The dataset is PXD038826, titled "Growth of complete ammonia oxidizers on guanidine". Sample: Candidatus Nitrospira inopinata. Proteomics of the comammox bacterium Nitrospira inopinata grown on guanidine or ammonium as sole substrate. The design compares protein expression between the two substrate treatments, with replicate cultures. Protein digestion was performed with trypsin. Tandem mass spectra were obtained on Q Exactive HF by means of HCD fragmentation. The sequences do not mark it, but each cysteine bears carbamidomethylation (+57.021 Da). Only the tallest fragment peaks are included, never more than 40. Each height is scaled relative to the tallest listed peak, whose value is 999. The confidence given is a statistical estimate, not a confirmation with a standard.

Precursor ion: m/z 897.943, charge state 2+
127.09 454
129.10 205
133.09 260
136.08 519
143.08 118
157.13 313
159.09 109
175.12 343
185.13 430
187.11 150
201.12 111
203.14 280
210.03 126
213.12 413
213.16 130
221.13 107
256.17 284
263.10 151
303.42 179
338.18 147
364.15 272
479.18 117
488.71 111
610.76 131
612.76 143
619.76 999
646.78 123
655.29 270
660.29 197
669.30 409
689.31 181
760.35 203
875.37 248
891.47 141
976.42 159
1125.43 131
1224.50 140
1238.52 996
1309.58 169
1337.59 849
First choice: LSHMGYADTFDVIAALA
Estimated confidence: almost certain
PTMs: none; Protein: Soluble hydrogenase, small subunit (NITINOP_2642, A0A0S4KWQ8); Location: 335-351; Species: Candidatus Nitrospira; Measured neutral mass: 1793.871 Da; Order not shown by the fragments: L1-S2, M4-Y6, F10-D11, I13-A15, L16-A17
Peak annotations:
127.09 454 ?
129.10 205 ?
133.09 260 ?
136.08 519 imm. Y
143.08 118 internal AA
157.13 313 ?
159.09 109 ?
175.12 343 ?
185.13 430 y2-H2O+
187.11 150 ?
201.12 111 b2+
203.14 280 y2+
210.03 126 ?
213.12 413 ?
213.16 130 internal VI
221.13 107 ?
256.17 284 y3-H2O+
263.10 151 internal FD
303.42 179 ?
338.18 147 b3+
364.15 272 internal DTF
479.18 117 internal DTFD
488.71 111 b9++
610.76 131 b11-H2O++
612.76 143 ?
619.76 999 b11++
646.78 123 ?
655.29 270 ?
660.29 197 b12-H2O++
669.30 409 b12++
689.31 181 b6+
760.35 203 b7+
875.37 248 b8+
891.47 141 ?
976.42 159 b9+
1125.43 131 ?
1224.50 140 ?
1238.52 996 b11+
1309.58 169 ?
1337.59 849 b12+